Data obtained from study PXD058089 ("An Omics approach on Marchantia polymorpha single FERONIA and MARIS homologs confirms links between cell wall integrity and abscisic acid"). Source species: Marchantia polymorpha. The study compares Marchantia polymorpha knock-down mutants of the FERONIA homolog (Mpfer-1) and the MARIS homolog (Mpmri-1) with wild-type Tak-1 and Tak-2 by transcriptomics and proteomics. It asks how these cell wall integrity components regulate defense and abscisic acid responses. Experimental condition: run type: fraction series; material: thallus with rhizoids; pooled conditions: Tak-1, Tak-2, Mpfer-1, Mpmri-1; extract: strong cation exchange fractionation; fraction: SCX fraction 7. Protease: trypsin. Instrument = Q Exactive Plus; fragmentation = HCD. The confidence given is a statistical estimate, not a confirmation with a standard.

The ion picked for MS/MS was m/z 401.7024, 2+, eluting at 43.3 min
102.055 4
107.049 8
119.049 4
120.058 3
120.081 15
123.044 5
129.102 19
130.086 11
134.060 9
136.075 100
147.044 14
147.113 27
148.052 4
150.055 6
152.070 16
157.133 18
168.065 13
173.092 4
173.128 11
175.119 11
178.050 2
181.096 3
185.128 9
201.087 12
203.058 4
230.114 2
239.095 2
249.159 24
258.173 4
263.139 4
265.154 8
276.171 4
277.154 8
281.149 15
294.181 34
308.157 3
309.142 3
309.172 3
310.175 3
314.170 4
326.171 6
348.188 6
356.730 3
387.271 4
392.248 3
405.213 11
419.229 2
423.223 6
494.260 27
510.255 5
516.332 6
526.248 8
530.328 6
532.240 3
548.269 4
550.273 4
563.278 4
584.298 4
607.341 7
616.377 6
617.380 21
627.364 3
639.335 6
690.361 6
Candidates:
1. VEPENSK (confidence 0.80)
Fragment annotation:
147.113  y1
348.188  y3
326.171  b3
129.102  y1-H2O
130.086  y1-NH3
230.114  y4-H2O++
308.157  b3-H2O
102.055  immonium E